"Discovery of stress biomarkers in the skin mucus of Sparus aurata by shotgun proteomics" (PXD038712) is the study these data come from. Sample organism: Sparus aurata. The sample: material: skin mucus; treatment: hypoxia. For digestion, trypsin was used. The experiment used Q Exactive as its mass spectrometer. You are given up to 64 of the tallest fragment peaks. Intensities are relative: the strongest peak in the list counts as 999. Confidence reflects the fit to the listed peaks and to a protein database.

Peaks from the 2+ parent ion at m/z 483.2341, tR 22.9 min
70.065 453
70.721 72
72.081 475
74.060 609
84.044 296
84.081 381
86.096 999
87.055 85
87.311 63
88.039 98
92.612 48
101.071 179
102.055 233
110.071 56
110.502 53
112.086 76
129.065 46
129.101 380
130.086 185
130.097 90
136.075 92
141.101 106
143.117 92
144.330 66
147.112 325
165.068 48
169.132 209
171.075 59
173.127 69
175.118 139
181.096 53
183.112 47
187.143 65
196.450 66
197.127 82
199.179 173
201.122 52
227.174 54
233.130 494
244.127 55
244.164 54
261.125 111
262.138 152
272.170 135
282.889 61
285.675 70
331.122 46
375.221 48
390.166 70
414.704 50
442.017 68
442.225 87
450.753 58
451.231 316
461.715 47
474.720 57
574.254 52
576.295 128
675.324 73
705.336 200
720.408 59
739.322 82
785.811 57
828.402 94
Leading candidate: M[+15.9949]LESNIDK - firm, 99%
Modifications: oxidation on M1 | Share of listed intensity explained: 50% | From protein: thiopurine S-methyltransferase (LOC115578729, A0A671VXK9) | Residues: 63-70 | Protein's organism: Sparus aurata | Observed mass: 964.454 Da
Fragment annotation:
* 84.044 = E-H2O immonium
* 84.081 = K-NH3 immonium
* 86.096 = L/I immonium
* 87.055 = N immonium
* 88.039 = D immonium
* 102.055 = E immonium
* 129.101 = y1-H2O
* 130.086 = y1-NH3
* 147.112 = y1
* 197.127 = b2-CH4SO
* 233.130 = a2
* 244.127 = y2-H2O
* 261.125 = b2
* 262.138 = y2
* 331.122 = internal ESN
* 375.221 = y3
* 390.166 = b3
* 451.231 = precursor-CH4SO^2
* 474.720 = precursor-NH3^2
* 576.295 = y5
* 705.336 = y6